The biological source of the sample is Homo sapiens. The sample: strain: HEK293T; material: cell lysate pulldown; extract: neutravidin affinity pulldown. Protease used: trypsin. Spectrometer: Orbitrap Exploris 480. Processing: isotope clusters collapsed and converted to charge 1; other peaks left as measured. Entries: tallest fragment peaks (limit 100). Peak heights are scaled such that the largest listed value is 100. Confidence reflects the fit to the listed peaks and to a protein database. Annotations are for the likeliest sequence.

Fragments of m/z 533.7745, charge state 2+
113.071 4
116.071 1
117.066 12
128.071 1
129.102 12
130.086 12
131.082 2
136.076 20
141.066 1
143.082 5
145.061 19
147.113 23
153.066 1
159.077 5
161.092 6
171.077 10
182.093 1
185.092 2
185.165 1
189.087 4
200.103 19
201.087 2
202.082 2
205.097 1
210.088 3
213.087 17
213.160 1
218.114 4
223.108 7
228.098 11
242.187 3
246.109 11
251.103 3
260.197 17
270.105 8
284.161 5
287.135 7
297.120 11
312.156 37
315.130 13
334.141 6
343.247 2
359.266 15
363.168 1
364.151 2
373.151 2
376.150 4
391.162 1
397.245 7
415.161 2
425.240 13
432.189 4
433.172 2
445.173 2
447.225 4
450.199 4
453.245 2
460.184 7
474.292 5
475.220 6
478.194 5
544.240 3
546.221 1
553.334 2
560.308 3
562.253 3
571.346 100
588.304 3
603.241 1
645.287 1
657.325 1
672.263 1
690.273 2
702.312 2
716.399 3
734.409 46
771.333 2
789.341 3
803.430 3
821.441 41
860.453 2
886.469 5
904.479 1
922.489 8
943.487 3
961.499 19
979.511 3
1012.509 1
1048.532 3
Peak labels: [(147.113, "y1+ +K"), (260.197, "y2+ +L"), (359.266, "y3+ +V"), (474.292, "y4+ +D"), (571.346, "y5+ +P"), (734.409, "y6+ +Y"), (821.441, "y7+ +S"), (922.489, "y8+ +T"), (979.511, "y9+ +G"), (145.061, "b2+ +SG"), (246.109, "b3+ +T"), (129.102, "y1-H2O+"), (130.086, "y1-NH3+"), (242.187, "y2-H2O+"), (553.334, "y5-H2O+"), (716.399, "y6-H2O+"), (803.430, "y7-H2O+"), (904.479, "y8-H2O+"), (961.499, "y9-H2O+"), (228.098, "b3-H2O+"), (315.130, "b4-H2O+"), (478.194, "b5-H2O+"), (690.273, "b7-H2O+"), (789.341, "b8-H2O+"), (117.066, "a2+"), (218.114, "a3+"), (131.082, "internal GT-CO"), (141.066, "internal GT-H2O"), (159.077, "internal GT"), (161.092, "internal TS-CO"), (171.077, "internal TS-H2O"), (185.092, "internal PD-CO"), (185.165, "internal VL-CO"), (189.087, "internal TS"), (213.087, "internal PD"), (213.160, "internal VL"), (223.108, "internal SY-CO"), (251.103, "internal SY"), (312.156, "internal PDV"), (376.150, "internal YPD"), (425.240, "internal PDVL"), (475.220, "internal YPDV"), (136.076, "immonium Y")]
Ranked matches:
1) SGTSYPDVLK (99%)
PTMs: none | Monoisotopic mass: 1065.5342 Da | Precursor mass error: +0.2 ppm | Cleavages seen: 9 of 9 | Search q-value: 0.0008 | Protein match: Serine protease 1 (PRSS1, P00760) | Organism: Bos taurus | Cleavage: one end was not made by the enzyme | Stretches of unproven order: none